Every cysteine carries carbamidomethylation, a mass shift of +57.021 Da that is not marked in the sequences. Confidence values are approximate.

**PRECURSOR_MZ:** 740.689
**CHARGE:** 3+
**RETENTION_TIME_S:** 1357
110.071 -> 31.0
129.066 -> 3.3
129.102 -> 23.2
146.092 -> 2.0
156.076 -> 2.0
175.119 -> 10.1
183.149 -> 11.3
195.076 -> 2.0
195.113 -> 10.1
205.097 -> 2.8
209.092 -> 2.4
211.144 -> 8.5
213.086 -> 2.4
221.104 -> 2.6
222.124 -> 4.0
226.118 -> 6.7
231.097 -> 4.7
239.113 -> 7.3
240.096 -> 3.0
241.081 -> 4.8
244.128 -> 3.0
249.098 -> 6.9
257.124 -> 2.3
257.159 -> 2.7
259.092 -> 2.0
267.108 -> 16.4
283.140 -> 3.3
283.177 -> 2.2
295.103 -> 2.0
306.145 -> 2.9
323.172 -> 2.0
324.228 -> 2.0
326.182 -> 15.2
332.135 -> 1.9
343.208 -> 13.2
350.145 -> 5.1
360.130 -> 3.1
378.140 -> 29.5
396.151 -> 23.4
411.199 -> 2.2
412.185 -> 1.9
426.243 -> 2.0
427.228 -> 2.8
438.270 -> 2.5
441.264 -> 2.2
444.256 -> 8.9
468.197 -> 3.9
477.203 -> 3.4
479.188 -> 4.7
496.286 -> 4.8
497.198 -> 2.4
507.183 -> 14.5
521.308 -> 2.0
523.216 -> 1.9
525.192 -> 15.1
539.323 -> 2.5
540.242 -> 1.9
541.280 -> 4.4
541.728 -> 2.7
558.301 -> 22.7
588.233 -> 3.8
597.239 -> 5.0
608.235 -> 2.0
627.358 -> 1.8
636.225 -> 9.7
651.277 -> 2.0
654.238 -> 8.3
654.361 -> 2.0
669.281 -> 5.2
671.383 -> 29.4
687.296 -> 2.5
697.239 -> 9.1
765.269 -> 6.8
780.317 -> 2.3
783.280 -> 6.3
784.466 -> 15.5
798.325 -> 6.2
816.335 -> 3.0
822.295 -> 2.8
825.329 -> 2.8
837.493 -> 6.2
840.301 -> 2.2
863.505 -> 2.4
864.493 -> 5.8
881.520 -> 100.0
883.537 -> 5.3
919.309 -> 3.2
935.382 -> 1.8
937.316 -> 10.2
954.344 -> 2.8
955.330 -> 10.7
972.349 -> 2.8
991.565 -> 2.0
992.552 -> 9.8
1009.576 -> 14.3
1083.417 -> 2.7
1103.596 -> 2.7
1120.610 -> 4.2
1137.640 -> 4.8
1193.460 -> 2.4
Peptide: EEHEEEGDKQQPLLNTPAR
Certainty: confident
Mods: none | Formula: C92H146N28O36 | Monoisotopic mass: 2219.0455 Da | Matched intensity: 76% | Neutral mass: 2219.045 Da
Ions assigned:
175.119,y1
343.208,y3
444.256,y4
558.301,y5
671.383,y6
784.466,y7
881.520,y8
441.264,y8^2
1009.576,y9
1137.640,y10
259.092,b2
396.151,b3
525.192,b4
654.238,b5
783.280,b6
840.301,b7
955.330,b8
1083.417,b9
326.182,y3-17
426.243,y4-18
427.228,y4-17
541.280,y5-17
654.361,y6-17
863.505,y8-18
864.493,y8-17
991.565,y9-18
992.552,y9-17
496.286,y9-18^2
1120.610,y10-17
241.081,b2-18
378.140,b3-18
507.183,b4-18
636.225,b5-18
765.269,b6-18
822.295,b7-18
937.316,b8-18
1193.460,b10-18
597.239,b10-18^2
231.097,a2
497.198,a4
183.149,int PL-28
211.144,int PL
226.118,int QP
239.113,int EH-28
244.128,int DK
249.098,int EH-18
257.124,int QQ
257.159,int KQ
267.108,int EH
324.228,int PLL
438.270,int PLLN
539.323,int PLLNT
110.071,immonium H

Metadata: Experimental condition: run type: standard. Fragmentation used: HCD. The sample consists of synthetic peptides.